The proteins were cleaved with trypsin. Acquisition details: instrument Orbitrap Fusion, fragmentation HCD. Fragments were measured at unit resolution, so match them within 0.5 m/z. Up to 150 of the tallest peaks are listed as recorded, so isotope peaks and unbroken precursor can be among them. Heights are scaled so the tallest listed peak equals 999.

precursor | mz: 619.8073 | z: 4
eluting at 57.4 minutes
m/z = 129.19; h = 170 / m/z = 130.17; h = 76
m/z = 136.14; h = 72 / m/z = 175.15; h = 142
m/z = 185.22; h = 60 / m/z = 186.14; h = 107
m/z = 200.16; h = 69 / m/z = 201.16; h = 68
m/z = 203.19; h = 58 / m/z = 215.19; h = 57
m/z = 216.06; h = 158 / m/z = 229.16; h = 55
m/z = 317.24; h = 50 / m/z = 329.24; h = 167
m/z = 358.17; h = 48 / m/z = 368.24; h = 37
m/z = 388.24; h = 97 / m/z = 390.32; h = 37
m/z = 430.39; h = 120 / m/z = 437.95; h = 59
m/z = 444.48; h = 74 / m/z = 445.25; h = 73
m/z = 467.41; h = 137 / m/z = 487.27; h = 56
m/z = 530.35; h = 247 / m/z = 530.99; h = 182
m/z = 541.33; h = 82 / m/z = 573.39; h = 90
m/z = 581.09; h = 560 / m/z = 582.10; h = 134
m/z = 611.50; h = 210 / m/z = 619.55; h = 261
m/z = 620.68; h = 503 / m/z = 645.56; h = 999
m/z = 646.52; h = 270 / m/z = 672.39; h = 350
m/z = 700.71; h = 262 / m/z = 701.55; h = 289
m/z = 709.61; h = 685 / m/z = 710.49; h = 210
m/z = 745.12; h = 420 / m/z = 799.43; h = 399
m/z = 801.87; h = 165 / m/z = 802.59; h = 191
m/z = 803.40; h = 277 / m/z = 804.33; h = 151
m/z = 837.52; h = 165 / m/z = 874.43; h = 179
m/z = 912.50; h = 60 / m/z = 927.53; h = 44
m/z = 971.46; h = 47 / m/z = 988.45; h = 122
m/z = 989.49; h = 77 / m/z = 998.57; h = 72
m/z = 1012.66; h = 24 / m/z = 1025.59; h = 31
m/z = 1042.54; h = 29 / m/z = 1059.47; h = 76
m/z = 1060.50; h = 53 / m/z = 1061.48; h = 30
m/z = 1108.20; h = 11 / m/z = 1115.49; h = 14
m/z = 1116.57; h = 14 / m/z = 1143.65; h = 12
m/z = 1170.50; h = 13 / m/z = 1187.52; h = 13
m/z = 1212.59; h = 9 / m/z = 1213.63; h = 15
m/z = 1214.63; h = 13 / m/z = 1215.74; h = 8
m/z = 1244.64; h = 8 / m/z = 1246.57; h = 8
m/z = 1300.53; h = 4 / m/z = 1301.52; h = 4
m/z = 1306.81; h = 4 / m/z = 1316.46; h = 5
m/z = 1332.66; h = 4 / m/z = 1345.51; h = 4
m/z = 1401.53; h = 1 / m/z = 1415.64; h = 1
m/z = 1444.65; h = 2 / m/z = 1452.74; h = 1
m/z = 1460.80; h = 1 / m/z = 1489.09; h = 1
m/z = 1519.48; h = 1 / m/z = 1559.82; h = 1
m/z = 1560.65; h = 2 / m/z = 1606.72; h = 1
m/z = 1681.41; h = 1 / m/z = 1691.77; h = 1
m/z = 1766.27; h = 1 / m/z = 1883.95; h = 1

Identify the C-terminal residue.
Arginine, written R.

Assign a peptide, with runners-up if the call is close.
KWEEVMANAQETGNLVMDVRR - confident, 99%

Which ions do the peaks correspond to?
y11^2+ 645.56, y12^2+ or b12^2+ 709.61, y10^2+ 581.09, y13^2+ 745.12, b5 672.39, b6 803.40, b9^2+ or y9^2+ 530.35, b7 874.43, y15^2+ 837.52, y14^2+ 801.87, y3^2+ 216.06, b6 iso1 804.33, y1 175.15, b8 988.45, y3 430.39, y6^2+ 388.24, b4 573.39, b8 iso1 989.49, b3 444.48, b7^2+ 437.95, b8-17 971.46

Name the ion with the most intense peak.
The identity of the m/z 645.56 peak is y11^2+: the last 11 residues (ETGNLVMDVRR), charge 2+.

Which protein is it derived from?
LIM domain only 7 (Lmo7, A0AAQ4VMW3), residues 1097 to 1117.

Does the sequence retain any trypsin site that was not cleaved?
The chain stayed uncut after K1 and R20, which makes 2.

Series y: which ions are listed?
y1, y3, y6, y10, y11, y13, y14 and y15.